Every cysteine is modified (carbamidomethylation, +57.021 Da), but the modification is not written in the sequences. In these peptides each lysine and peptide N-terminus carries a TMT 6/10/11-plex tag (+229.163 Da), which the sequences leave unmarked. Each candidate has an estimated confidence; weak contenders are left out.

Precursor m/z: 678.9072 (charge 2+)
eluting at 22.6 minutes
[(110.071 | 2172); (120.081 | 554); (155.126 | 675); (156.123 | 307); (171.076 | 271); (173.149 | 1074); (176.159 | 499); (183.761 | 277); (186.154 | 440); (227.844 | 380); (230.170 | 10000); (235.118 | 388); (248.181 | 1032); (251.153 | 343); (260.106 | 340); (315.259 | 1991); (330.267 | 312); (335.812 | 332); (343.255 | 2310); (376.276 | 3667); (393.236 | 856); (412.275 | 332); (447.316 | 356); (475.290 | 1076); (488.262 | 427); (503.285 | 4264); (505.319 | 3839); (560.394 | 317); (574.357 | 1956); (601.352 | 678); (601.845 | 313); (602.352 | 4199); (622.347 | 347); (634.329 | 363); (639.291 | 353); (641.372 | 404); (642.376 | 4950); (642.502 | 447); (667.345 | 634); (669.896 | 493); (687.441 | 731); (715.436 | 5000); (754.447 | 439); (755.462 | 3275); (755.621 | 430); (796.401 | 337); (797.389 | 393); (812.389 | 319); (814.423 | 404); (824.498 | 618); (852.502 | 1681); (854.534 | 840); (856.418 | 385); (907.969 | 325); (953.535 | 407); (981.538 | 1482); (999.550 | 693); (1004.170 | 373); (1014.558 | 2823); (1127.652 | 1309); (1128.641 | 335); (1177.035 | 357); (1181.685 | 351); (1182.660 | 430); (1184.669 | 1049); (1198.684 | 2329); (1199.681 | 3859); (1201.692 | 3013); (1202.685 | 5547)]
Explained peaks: y1 +K = 376.276, y2 +E = 505.319, y3 +H = 642.376, y4 +L = 755.462, y5 +V = 854.534, y6 +C = 1014.558, b1 +L = 343.255, b2 +C = 503.285, b3 +V = 602.352, b4 +L = 715.436, b5 +H = 852.502, b6 +E = 981.538, a1 = 315.259, a2 = 475.290, a3 = 574.357, a4 = 687.441, a5 = 824.498, precursor-H2O++ = 669.896, int CV = 260.106, imm. H = 110.071, intact tag = 230.170
Proposed peptides: {"LCVLHEK": 0.99}
PTMs: only the fixed ones; Formula: C55[13C]8H107N13[15N]2O15S; Calculated mass: 1355.8001 Da; Mass error: -0.2 ppm; Precursor neutral mass: 1355.800 Da; Stretches of unproven order: none

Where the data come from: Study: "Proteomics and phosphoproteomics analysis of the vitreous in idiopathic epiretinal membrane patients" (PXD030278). Species: Homo sapiens. The sample: material: vitreous humor. The peptides result from digestion with trypsin. Run on Orbitrap Exploris 480, fragmented with HCD.